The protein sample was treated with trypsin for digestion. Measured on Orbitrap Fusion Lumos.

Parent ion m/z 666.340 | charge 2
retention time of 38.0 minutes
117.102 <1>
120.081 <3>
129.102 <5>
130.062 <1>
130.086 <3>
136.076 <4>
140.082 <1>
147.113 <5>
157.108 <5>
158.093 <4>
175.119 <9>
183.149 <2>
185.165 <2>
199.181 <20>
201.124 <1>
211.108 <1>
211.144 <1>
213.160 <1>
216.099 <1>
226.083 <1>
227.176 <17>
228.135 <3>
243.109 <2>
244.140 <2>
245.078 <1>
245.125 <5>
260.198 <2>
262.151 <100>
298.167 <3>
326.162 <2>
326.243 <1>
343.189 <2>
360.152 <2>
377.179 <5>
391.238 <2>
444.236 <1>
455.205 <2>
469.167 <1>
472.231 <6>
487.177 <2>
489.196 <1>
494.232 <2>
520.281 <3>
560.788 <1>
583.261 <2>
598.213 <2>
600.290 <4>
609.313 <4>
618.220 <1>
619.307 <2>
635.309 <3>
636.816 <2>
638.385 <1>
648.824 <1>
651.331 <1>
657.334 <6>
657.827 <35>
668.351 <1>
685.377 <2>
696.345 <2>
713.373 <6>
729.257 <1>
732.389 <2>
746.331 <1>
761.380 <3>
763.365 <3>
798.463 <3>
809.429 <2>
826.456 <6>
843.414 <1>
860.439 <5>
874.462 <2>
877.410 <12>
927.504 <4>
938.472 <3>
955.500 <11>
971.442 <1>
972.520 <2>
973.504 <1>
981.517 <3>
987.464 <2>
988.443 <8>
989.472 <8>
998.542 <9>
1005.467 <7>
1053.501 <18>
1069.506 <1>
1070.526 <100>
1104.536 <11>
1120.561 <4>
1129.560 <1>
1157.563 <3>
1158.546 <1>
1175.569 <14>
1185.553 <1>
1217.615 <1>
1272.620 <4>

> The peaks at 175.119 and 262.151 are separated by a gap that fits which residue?
Gap: 87.032 | Match: serine (S) | Residue mass: 87.032

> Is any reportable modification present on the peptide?
No modification to report.

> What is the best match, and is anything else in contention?
EIEDLLLEDSR (95%)

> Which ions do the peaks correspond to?
175.119 = y1, 262.151 = y2, 377.179 = y3, 619.307 = y5, 732.389 = y6, 600.290 = b5, 713.373 = b6, 826.456 = b7, 955.500 = b8, 1070.526 = b9, 1157.563 = b10, 157.108 = y1-H2O, 158.093 = y1-NH3, 244.140 = y2-H2O, 245.125 = y2-NH3, 360.152 = y3-NH3, 489.196 = y4-NH3, 685.377 = a6, 798.463 = a7, 927.504 = a8, 1129.560 = a10, 657.334 = prec-H2O^2, 657.827 = prec-NH3^2, 199.181 = internal LL-CO, 227.176 = internal LL, 245.078 = internal ED

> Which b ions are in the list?
b5, b6, b7, b8, b9 and b10.

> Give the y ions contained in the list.
y1, y2, y3, y5 and y6.

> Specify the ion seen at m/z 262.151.
That peak, m/z 262.151, is y2: the last 2 residues (SR), charge 1+.